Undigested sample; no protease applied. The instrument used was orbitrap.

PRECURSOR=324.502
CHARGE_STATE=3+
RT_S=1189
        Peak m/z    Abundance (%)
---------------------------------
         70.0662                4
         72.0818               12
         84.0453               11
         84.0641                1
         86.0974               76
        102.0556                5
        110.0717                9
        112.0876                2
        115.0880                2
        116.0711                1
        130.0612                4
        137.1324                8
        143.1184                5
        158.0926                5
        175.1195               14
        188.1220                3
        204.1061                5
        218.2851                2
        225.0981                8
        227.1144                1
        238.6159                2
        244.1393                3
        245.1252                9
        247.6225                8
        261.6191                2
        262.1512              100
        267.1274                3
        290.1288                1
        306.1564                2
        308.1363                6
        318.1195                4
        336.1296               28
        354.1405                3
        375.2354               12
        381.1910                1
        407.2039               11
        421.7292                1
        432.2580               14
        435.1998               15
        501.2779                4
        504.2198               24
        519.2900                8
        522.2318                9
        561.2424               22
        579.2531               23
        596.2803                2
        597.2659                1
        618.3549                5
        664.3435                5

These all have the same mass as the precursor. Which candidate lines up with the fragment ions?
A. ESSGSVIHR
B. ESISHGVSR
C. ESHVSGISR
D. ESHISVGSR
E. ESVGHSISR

C; ESHVSGISR. Matched b and y fragment ions: 2 for A, 3 for B, 10 for C, 5 for D and 6 for E.

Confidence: confident
Identified fragments:
72.0818,imm V
84.0453,imm E-H2O
86.0974,imm L/I
102.0556,a1+
110.0717,imm H
112.0876,imm R-NH3
158.0926,y1-NH3+
175.1195,y1+
188.1220,y3++
225.0981,internal-SH
244.1393,y2-H2O+
245.1252,y2-NH3+
261.6191,b5-H2O++
262.1512,y2+
290.1288,b6-H2O++
336.1296,b3-H2O+
354.1405,b3+
375.2354,y3+
381.1910,internal-HVSG
421.7292,y8++
432.2580,y4+
435.1998,b4-H2O+
501.2779,y5-H2O+
519.2900,y5+
522.2318,b5-H2O+
579.2531,b6-H2O+
597.2659,b6+
618.3549,y6+